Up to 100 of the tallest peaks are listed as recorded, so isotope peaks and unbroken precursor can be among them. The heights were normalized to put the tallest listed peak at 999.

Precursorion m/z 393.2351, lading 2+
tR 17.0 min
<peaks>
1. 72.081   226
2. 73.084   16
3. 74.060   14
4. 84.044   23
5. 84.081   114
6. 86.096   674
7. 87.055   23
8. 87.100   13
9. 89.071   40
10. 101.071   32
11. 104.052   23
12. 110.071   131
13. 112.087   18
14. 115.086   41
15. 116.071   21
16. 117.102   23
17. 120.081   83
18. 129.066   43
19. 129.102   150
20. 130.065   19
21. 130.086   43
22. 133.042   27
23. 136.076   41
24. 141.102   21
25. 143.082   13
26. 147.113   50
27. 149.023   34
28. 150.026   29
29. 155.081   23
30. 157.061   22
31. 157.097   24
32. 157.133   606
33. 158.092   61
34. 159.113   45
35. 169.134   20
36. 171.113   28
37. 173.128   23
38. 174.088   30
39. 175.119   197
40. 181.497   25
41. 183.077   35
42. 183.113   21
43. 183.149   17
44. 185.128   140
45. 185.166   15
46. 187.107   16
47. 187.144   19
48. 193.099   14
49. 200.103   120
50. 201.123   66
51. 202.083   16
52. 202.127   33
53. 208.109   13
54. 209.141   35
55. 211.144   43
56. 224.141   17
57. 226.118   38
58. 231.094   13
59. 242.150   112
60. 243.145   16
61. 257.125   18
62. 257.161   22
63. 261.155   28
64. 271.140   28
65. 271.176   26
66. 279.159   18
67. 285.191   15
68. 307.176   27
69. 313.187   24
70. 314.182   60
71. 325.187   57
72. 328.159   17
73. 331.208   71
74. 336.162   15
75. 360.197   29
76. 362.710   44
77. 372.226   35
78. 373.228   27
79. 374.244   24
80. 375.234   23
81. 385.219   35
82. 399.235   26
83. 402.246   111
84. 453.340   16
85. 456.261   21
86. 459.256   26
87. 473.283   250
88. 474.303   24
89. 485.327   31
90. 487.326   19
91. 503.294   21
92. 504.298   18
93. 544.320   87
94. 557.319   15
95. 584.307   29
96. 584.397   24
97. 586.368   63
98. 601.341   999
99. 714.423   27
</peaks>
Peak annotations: y1 +R = 175.119, y3 +GV = 331.208, y4 +A = 402.246, y5 +A = 473.283, y6 +A = 544.320, y7 +G = 601.341, y8 +L = 714.423, b2 +AL = 185.128, b3 +G = 242.150, b4 +A = 313.187, y1-NH3 = 158.092, y2-NH3 = 257.161, y3-NH3 = 314.182, y4-NH3 = 385.219, y5-NH3 = 456.261, b3-H2O = 224.141, a2 = 157.133, a4 = 285.191, internal GA-CO = 101.071, internal AA-CO = 115.086, internal GA = 129.066, internal GV-CO = 129.102, internal AA = 143.082, internal GV = 157.097, internal LG = 171.113, internal GAA = 200.103, internal GAAA = 271.140, Imm-V = 72.081, Imm-L/I = 86.096, Imm-R-NH3 = 112.087, Imm-V isotope = 73.084, Imm-L/I isotope = 87.100
Top candidate: ALGAAAGVR
Confidence: high
Other candidates: none found
Explained intensity: 68%; Organism: Toxoplasma gondii; Order not shown by the fragments: G7-V8

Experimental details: Taxonomy: Toxoplasma gondii ME49. Recorded for this sample: strain: ME49; extract: in-gel tryptic digest. Digestion: trypsin. Measurements were performed with Orbitrap Eclipse as the instrument.